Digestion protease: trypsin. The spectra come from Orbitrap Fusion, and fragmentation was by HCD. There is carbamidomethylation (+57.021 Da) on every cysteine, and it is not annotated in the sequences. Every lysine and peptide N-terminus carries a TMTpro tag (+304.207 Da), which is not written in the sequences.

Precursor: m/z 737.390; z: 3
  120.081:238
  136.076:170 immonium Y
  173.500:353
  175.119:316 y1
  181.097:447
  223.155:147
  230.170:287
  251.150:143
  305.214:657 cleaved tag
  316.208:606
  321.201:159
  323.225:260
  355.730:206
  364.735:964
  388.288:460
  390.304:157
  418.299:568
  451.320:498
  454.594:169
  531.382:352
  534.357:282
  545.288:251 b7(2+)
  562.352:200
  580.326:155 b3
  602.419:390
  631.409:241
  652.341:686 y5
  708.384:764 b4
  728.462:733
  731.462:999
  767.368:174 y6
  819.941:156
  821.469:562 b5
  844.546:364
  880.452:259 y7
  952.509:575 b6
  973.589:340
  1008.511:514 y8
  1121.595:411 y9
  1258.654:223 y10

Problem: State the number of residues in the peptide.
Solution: Number of residues: 16.

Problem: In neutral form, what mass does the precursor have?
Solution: 2209.148 Da, where the mass equals 3 times (m/z − 1.00728).

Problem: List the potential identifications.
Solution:
1. STSQLMHLQLDYINSR	99%